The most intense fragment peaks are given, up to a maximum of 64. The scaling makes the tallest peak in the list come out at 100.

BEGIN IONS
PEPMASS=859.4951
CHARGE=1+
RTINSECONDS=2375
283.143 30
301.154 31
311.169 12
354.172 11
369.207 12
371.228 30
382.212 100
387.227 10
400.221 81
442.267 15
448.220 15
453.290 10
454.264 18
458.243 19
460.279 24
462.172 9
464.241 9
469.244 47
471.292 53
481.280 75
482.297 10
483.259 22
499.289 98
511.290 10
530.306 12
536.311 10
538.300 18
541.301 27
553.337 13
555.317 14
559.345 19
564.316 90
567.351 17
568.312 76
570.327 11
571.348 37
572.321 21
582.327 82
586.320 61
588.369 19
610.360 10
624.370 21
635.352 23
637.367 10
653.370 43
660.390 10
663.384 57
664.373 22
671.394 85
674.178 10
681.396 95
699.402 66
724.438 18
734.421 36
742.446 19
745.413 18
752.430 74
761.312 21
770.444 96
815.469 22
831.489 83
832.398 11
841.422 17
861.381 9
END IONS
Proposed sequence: AQTVVSLAA (0.99)
Mods: none
Calculated mass: 858.4811 Da
Intensity explained: 48%
Bonds covered: 7 of 8
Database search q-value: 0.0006
Protein's organism: Homo sapiens
Residues the ladder does not order: A1-Q2
What each peak is:
| m/z | ion |
|---|---|
| 460.279 | y5 |
| 559.345 | y6 +V |
| 660.390 | y7 +T |
| 301.154 | b3 +AQT |
| 400.221 | b4 +V |
| 499.289 | b5 +V |
| 586.320 | b6 +S |
| 699.402 | b7 +L |
| 770.444 | b8 +A |
| 442.267 | y5-H2O |
| 382.212 | b4-H2O |
| 481.280 | b5-H2O |
| 568.312 | b6-H2O |
| 681.396 | b7-H2O |
| 752.430 | b8-H2O |
| 471.292 | a5 |
| 742.446 | a8 |
| 371.228 | int VSLA |
| 387.227 | int TVVS |

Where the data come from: Sample origin: Homo sapiens. Recorded for this sample: material: pancreatic islets; clinical group: non-diabetic donor; treatment: none (untreated); extract: HLA class I-bound peptides (W6/32 immunoprecipitation). These peptides were analyzed without prior protease digestion. Spectra were acquired on timsTOF SCP.